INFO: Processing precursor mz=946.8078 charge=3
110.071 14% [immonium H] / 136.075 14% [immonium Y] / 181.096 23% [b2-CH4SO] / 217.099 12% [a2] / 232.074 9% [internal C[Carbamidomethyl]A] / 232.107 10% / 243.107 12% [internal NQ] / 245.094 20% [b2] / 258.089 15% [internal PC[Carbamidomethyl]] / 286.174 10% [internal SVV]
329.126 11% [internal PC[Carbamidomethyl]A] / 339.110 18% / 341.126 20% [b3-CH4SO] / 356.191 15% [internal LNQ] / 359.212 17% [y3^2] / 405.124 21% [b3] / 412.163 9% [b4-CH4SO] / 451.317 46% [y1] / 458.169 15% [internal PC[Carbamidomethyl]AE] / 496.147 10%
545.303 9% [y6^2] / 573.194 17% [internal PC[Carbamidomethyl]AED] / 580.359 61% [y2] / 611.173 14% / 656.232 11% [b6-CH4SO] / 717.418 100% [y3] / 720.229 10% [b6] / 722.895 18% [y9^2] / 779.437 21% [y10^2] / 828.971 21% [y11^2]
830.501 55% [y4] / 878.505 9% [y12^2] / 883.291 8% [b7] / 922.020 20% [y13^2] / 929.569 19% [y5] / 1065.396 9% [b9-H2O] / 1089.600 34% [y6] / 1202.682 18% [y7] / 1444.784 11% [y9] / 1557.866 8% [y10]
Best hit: M[Oxidation]PC[Carbamidomethyl]AEDYLSVVLNQLC[Carbamidomethyl]VLHEK[TMTpro]
Probability correct: 0.70
Lower-ranked matches: MP[Oxidation]C[Carbamidomethyl]AEDYLSVVLNQLC[Carbamidomethyl]VLHEK[TMTpro] 0.25
Protein match: Albumin (ALB, P02768) | Taxon: Homo sapiens

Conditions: The sample was taken from Homo sapiens. The proteins had been digested by trypsin. Spectra from Orbitrap Exploris 480, fragmentation method HCD.